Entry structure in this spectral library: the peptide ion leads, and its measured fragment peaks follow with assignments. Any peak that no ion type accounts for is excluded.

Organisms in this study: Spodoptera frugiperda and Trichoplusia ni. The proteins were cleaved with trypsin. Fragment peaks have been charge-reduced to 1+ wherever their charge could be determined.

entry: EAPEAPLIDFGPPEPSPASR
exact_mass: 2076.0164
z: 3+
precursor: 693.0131
mass: [120.08, 127.09, 155.08, 173.09, 175.12, 183.15, 195.11, 199.11, 201.09, 211.14, 215.62, 227.10, 229.12, 235.11, 252.14, 263.10, 280.13, 298.14, 320.13, 324.16, 324.23, 381.18, 409.17, 413.22, 427.18, 430.24, 439.26, 480.21, 498.22, 508.28, 517.27, 586.33, 597.30, 614.33, 621.36, 690.34, 708.36, 725.35, 743.37, 821.44, 840.42, 919.47, 936.47, 937.47, 994.50, 1122.56, 1141.56, 1256.59, 1369.67, 1579.81]
I: [8, 3, 3, 3, 2, 3, 1, 3, 1, 4, 1, 10, 2, 1, 1, 1, 2, 15, 1, 5, 2, 3, 3, 1, 2, 6, 11, 3, 4, 6, 3, 1, 1, 48, 4, 2, 3, 2, 6, 2, 62, 1, 2, 100, 20, 1, 8, 9, 2, 2]
ion: ["imm. F", "internal GP-CO", "internal GP", "a2", "y1", "internal PL-CO", "internal PP", "internal PE-CO", "b2", "internal PL", "y4++", "internal PE", "internal ID", "internal DF-CO", "internal GPP", "internal DF", "b3-H2O", "b3", "internal DFG", "internal PPE", "internal PLI", "internal GPPE", "b4-H2O", "y4-NH3", "b4", "y4", "internal PLID", "b5-H2O", "b5", "internal PEAPL", "y5", "internal PLIDF", "y6-NH3", "y6", "internal PEAPLI", "b7-H2O", "b7", "y7-H2O", "y7", "b8", "y8", "y9-H2O", "b9", "y9", "y10", "b11-H2O", "y11", "y12", "y13", "y15"]
How sure: 0.99

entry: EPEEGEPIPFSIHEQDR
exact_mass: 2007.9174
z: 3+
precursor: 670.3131
mass: [175.12, 183.15, 187.07, 199.11, 209.09, 211.14, 217.13, 227.10, 241.08, 245.13, 259.09, 284.12, 298.10, 314.15, 316.11, 332.16, 338.14, 418.20, 467.18, 524.20, 542.21, 547.25, 653.24, 684.31, 797.39, 881.39, 884.42, 1031.49, 1110.53, 1128.55, 1241.63, 1338.68, 1449.71, 1524.75, 1879.88]
I: [2, 8, 2, 2, 5, 2, 2, 2, 3, 2, 4, 3, 5, 1, 4, 2, 6, 2, 2, 3, 1, 4, 1, 12, 4, 2, 14, 9, 4, 100, 3, 9, 2, 1, 1]
ion: ["y1", "internal PI-CO", "internal EG", "a2", "b2-H2O", "internal PI", "internal PF-CO", "b2", "internal EE-H2O", "internal PF", "internal EE", "internal GEP", "internal EEG-H2O", "internal PFS-H2O", "internal EEG", "internal PFS", "b3-H2O", "y3", "b4-H2O", "b5-H2O", "b5", "y4", "b6-H2O", "y5", "y6", "b8", "y7", "y8", "y9-H2O", "y9", "y10", "y11", "y12-H2O", "y13", "y16"]
How sure: 0.99

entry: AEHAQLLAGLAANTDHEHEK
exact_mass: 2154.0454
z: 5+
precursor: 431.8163
mass: [129.10, 130.09, 143.08, 143.12, 147.11, 157.13, 171.11, 185.13, 216.10, 217.08, 242.15, 258.15, 267.11, 276.16, 338.15, 354.14, 409.18, 413.22, 496.22, 531.74, 537.24, 542.26, 622.33, 633.30, 650.33, 679.32, 735.41, 763.41, 794.35, 891.47, 895.39, 992.41, 1009.43, 1063.45, 1080.47, 1133.50, 1151.51]
I: [14, 10, 18, 13, 14, 7, 7, 7, 11, 7, 10, 16, 21, 10, 13, 13, 17, 22, 11, 12, 60, 17, 24, 7, 100, 39, 21, 38, 25, 90, 50, 24, 60, 24, 58, 26, 67]
ion: ["y1-H2O", "y1-NH3", "internal AA", "internal GL-CO", "y1", "internal LA-CO", "internal GL", "internal LA", "internal NT", "internal TD", "internal QL", "y2-H2O", "internal EH", "y2", "b3", "internal TDH", "b4", "y3", "y8-H2O++", "y9-H2O++", "b5", "y4", "b13-NH3++", "b6-NH3", "b6", "y5", "a7", "b7", "y6", "b9", "y7", "y8-NH3", "y8", "y9-NH3", "y9", "y10-H2O", "y10"]
How sure: 0.99